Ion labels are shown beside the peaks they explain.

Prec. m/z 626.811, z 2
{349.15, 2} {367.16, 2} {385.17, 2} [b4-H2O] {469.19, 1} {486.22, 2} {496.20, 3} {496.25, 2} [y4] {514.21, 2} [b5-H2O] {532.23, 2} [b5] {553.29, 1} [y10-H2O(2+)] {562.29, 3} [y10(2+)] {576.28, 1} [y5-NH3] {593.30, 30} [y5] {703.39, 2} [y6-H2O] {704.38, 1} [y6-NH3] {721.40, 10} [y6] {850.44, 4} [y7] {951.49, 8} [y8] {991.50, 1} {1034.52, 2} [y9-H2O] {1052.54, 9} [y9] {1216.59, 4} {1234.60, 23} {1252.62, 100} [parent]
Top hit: EATTEKPGTYR
Reliability: 99%
Competing matches: none
Chemical formula: C53H85N15O20
Calculated monoisotopic mass: 1251.6095 Da
Cleavages seen: 7 of 10
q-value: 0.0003
Source protein: ABC transporter, periplasmic component (CCNA_02275, A0A0H3C9E9)
Residues: 89-99
Organism: Caulobacter vibrioides
Observed mass: 1251.607 Da
Peptide ends: one end was not made by the enzyme
Stretches of unproven order: G8-R11

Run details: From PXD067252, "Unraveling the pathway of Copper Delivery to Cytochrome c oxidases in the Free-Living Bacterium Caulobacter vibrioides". Material from Caulobacter vibrioides NA1000 was analysed. Cleavage enzyme: trypsin. Mass spectrometer used: timsTOF Pro.